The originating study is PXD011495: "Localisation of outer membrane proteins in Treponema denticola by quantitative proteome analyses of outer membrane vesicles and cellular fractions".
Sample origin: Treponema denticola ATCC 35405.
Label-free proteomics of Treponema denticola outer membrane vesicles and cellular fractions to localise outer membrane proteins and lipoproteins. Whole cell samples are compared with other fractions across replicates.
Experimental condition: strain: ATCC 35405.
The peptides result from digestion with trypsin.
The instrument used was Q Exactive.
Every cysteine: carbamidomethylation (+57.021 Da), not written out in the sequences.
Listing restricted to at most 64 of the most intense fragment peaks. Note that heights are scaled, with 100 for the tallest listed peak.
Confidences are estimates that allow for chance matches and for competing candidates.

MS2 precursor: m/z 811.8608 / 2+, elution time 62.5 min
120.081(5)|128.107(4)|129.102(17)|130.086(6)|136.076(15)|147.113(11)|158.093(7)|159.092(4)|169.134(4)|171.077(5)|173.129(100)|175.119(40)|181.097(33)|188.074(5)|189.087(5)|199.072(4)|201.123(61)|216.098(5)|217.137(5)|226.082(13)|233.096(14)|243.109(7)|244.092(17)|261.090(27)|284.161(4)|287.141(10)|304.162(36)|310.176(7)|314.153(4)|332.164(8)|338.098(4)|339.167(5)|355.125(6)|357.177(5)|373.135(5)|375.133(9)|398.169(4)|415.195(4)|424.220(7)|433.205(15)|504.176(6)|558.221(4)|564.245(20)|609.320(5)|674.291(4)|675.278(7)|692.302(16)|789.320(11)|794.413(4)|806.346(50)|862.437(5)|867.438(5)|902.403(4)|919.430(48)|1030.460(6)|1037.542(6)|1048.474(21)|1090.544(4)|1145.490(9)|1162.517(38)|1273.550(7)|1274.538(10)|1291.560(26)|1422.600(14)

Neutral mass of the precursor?
(m/z − 1.00728) × 2 = 1621.707 Da.

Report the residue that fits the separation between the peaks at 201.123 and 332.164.
The two peaks differ by 131.041; this matches methionine (M), residue mass 131.040.

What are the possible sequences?
SLMENELNQMEER (confidence 0.99)

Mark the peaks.
158.093: y1-NH3, 173.129: a2, 175.119: y1, 201.123: b2, 216.098: internal-EN-CO, 226.082: internal-EN-H2O, 233.096: internal-ME-CO, 243.109: internal-NQ, 244.092: internal-EN, 261.090: internal-ME, 304.162: y2, 314.153: b3-H2O, 332.164: b3, 339.167: internal-NEL-H2O, 355.125: internal-ENE-H2O, 357.177: internal-NEL, 373.135: internal-ENE, 375.133: internal-MEN, 415.195: y3-H2O, 433.205: y3, 504.176: internal-MENE, 558.221: b5-NH3, 564.245: y4, 674.291: y5-H2O, 675.278: y5-NH3, 692.302: y5, 789.320: y6-NH3, 806.346: y6, 902.403: y7-NH3, 919.430: y7, 1030.460: y8-H2O, 1048.474: y8, 1145.490: y9-NH3, 1162.517: y9, 1273.550: y10-H2O, 1274.538: y10-NH3, 1291.560: y10, 1422.600: y11

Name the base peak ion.
The identity of the m/z 173.129 peak is a2: the first 2 residues (SL), charge 1+, minus CO.

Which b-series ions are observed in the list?
b2 and b3.

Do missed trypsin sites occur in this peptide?
No, none.